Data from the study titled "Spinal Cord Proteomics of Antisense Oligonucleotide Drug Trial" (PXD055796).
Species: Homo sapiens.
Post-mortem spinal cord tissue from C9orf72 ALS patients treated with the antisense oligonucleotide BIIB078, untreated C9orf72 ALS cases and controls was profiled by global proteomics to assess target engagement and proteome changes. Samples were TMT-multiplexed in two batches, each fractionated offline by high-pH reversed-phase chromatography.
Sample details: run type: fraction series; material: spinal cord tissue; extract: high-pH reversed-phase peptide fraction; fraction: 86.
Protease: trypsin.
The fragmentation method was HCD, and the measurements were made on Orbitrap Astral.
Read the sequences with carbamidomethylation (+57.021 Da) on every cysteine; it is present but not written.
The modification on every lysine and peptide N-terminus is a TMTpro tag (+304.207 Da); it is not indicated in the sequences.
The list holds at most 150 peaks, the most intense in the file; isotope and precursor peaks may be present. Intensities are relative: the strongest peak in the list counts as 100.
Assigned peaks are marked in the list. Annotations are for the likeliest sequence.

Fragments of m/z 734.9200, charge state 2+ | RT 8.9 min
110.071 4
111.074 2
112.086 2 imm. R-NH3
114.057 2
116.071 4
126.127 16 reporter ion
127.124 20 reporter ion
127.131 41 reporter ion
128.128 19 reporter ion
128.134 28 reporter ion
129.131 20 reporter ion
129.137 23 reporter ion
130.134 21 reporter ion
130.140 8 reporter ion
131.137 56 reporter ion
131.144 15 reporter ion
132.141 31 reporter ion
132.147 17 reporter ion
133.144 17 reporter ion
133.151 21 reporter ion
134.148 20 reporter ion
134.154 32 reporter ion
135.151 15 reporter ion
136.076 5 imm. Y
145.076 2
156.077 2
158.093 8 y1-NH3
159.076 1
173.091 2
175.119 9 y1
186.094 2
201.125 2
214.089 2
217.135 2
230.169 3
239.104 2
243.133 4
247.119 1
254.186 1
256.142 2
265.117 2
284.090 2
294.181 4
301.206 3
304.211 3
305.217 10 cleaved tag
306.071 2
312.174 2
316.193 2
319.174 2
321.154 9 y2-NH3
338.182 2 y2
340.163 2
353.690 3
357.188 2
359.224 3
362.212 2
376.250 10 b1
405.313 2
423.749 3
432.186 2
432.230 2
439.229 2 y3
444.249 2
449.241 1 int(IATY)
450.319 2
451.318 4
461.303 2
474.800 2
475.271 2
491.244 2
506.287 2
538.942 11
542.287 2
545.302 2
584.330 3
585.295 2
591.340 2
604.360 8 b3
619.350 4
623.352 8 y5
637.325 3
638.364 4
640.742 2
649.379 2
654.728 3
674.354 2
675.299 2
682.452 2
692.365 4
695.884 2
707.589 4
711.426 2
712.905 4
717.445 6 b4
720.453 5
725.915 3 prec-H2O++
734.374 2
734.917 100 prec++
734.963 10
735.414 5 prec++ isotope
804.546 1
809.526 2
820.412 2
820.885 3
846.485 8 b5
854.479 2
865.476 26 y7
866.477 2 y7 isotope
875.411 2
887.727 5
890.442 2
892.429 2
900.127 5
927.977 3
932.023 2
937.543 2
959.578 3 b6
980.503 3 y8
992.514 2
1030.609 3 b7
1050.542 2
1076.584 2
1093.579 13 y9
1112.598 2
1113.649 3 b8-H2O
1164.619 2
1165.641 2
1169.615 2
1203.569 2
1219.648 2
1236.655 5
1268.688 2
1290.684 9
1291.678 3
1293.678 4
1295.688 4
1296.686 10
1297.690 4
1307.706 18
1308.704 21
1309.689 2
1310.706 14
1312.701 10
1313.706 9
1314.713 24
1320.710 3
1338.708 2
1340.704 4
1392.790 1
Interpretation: ALDIEIATYR (prob. 65%); else ALDLEIATYR (prob. 35%)
These differ only by I and L, which have the same mass.
Neutral mass: 1467.825 Da